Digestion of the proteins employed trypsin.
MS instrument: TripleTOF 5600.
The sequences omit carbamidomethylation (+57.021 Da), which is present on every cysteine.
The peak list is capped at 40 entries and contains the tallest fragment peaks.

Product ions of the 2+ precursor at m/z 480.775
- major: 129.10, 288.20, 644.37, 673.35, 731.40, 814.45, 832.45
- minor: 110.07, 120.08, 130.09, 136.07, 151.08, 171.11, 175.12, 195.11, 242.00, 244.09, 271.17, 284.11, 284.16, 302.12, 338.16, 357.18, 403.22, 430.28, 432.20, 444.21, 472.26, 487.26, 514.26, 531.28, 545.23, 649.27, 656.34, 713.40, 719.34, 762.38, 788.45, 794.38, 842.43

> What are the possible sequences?
KTSIQDLR - 99%

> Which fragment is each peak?
m/z 832.45: y7
m/z 288.20: y2
m/z 731.40: y6
m/z 644.37: y5
m/z 814.45: y7-H2O
m/z 673.35: b6
m/z 244.09: int. QD
m/z 271.17: y2-NH3
m/z 514.26: y4-NH3
m/z 444.21: int. SIQD
m/z 472.26: precursor-NH3²⁺
m/z 713.40: y6-H2O